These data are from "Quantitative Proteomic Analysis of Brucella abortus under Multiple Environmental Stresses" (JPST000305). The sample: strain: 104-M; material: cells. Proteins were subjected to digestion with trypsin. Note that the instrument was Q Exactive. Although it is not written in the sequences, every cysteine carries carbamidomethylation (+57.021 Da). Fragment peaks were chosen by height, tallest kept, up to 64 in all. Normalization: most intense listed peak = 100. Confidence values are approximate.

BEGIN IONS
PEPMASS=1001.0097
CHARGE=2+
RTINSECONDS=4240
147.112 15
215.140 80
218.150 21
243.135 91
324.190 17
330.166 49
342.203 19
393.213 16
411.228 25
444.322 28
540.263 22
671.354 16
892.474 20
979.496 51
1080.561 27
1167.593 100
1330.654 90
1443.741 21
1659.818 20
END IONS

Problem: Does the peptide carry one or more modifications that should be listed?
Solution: None to report.

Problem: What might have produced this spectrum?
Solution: {"EIVSELYSTSGEFDLLAK": "firm, 99%"}

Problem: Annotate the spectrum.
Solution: 147.112: y1 | 218.150: y2 | 444.322: y4 | 892.474: y8 | 1080.561: y10 | 1167.593: y11 | 1330.654: y12 | 1443.741: y13 | 1659.818: y15 | 243.135: b2 | 342.203: b3 | 671.354: b6 | 324.190: b3-H2O | 411.228: b4-H2O | 540.263: b5-H2O | 215.140: a2 | 330.166: SEL internal

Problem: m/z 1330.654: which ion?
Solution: The signal at m/z 1330.654 is annotated y12: the last 12 residues (YSTSGEFDLLAK), charge 1+.

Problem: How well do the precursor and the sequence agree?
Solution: The error is +2.9 ppm, given a calculated m/z of 1001.0068.

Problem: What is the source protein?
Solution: Transcriptional regulator, hypothetical (BruAb1_0100, Q57FR8), residues 26 to 43.

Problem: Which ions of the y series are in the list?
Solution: y1, y2, y4, y8, y10, y11, y12, y13 and y15.